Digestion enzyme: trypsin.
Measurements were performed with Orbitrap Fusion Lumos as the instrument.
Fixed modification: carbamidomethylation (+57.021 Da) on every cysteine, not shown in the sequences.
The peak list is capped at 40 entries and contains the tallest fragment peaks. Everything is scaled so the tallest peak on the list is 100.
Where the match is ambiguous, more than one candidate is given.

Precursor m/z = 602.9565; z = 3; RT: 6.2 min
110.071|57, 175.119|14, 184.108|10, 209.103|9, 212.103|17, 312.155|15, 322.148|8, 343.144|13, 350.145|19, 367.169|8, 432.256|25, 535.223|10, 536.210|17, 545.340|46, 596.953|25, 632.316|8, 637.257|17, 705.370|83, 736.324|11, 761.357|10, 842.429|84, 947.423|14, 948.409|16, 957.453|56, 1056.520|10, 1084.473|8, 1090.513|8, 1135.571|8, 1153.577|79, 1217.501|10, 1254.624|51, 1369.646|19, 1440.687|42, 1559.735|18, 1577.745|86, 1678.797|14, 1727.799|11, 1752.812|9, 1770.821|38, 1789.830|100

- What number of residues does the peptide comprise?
  Peptide length = 16 residues.

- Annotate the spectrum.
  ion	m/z
y1 +R	175.119
y4 +SGI	432.256
y5 +L	545.340
y6 +C	705.370
y7 +H	842.429
y8 +D	957.453
y9 +V	1056.520
y10 +P	1153.577
y11 +T	1254.624
y12 +D	1369.646
y13 +A	1440.687
y14 +H	1577.745
y15 +T	1678.797
b3 +QTH	367.169
y10-H2O	1135.571
y14-H2O	1559.735
b2-H2O	212.103
b3-NH3	350.145
b5-H2O	535.223
b5-NH3	536.210
b6-NH3	637.257
b9-H2O	947.423
b9-NH3	948.409
b10-H2O	1084.473
p-H2O^3	596.953
internal HA	209.103
internal PVD	312.155
Imm-H	110.071

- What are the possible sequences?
  QTHADTPVDHCLSGIR, probability 99%

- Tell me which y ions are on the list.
  y1, y4, y5, y6, y7, y8, y9, y10, y11, y12, y13, y14 and y15.

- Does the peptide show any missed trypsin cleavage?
  No missed sites.

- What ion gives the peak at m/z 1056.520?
  The signal at m/z 1056.520 corresponds to y9, namely the last 9 residues (VDHCLSGIR), charge 1+.

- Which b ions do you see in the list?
  b3.